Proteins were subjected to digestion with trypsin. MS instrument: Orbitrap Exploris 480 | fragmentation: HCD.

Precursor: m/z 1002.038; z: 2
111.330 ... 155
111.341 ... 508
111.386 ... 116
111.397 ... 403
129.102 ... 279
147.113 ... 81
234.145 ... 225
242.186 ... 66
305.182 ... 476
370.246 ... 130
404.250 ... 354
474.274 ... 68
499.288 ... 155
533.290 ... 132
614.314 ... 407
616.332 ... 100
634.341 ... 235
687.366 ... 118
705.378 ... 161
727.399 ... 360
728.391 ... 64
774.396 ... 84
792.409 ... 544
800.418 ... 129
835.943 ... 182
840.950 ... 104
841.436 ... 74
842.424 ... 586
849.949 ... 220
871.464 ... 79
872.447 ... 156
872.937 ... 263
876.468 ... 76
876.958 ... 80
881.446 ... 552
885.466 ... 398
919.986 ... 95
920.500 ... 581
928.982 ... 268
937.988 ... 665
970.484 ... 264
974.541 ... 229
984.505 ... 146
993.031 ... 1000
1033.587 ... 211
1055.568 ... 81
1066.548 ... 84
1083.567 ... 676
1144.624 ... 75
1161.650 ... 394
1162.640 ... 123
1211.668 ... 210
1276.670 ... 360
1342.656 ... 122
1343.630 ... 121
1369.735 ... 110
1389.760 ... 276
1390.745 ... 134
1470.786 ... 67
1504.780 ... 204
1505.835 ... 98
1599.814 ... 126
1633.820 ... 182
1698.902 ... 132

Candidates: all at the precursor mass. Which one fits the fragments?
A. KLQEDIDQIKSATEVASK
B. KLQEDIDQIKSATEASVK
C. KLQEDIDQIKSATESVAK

Chosen: A (KLQEDIDQIKSATEVASK). The matched b and y ions number 34 for A, 30 for B and 29 for C.

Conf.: very high
Peak assignments: y1-H2O at 129.102 | y1 at 147.113 | y2 at 234.145 | b2 at 242.186 | y3 at 305.182 | b3 at 370.246 | y4 at 404.250 | b4 at 499.288 | y5 at 533.290 | b5 at 614.314 | y6-H2O at 616.332 | y6 at 634.341 | y7-H2O at 687.366 | y7 at 705.378 | b6 at 727.399 | y8-H2O at 774.396 | y8 at 792.409 | b14 2+ at 800.418 | b15-H2O 2+ at 840.950 | b15-NH3 2+ at 841.436 | b7 at 842.424 | b15 2+ at 849.949 | y16-H2O 2+ at 872.447 | y16-NH3 2+ at 872.937 | b16-H2O 2+ at 876.468 | b16-NH3 2+ at 876.958 | y16 2+ at 881.446 | b16 2+ at 885.466 | b17-H2O 2+ at 919.986 | y9 at 920.500 | b17 2+ at 928.982 | y17 2+ at 937.988 | b8 at 970.484 | precursor-H2O 2+ at 993.031 | y10 at 1033.587 | a9 at 1055.568 | b9-NH3 at 1066.548 | b9 at 1083.567 | y11-NH3 at 1144.624 | y11 at 1161.650 | b10 at 1211.668 | y12 at 1276.670 | b12 at 1369.735 | y13 at 1389.760 | b13 at 1470.786 | y14 at 1504.780 | b14 at 1599.814 | y15 at 1633.820 | b15 at 1698.902